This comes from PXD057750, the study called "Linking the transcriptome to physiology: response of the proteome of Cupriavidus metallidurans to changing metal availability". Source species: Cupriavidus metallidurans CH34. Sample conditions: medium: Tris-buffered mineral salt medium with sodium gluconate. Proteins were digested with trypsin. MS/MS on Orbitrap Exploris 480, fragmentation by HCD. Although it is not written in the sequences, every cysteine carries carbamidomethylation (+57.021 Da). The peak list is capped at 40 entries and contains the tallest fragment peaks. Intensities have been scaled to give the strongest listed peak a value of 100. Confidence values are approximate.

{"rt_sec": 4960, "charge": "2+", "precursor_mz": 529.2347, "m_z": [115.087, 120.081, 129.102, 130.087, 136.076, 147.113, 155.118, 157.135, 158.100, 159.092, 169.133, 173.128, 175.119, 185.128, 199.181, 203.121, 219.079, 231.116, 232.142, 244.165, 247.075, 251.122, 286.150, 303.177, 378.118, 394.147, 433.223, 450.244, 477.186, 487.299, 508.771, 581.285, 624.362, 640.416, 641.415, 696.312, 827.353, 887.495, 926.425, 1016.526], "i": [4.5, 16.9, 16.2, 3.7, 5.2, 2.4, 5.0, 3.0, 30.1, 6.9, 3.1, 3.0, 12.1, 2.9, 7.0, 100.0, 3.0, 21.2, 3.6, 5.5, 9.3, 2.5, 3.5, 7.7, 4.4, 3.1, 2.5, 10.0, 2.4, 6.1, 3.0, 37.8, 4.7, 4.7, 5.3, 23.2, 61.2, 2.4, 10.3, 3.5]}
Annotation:
* 175.119 = y1 +R
* 232.142 = y2 +G
* 303.177 = y3 +A
* 450.244 = y4 +F
* 581.285 = y5 +M
* 696.312 = y6 +D
* 827.353 = y7 +M
* 926.425 = y8 +V
* 231.116 = b2 +MV
* 477.186 = b4 +MD
* 286.150 = y3-NH3
* 433.223 = y4-NH3
* 203.121 = a2
* 219.079 = internal MD-CO
* 247.075 = internal MD
* 378.118 = internal MDM
* 120.081 = imm F
Candidates, best first:
#1 MVMDMFAGR	99%
PTMs: none
Formula: C44H72N12O12S3
Calculated mass: 1056.4555 Da
Error: -0.6 ppm
Bonds covered: 8 of 8
Protein match: GMP synthase [glutamine-hydrolyzing] (guaA, Q1LND0)
Measured neutral mass: 1056.455 Da
Order taken from the database: none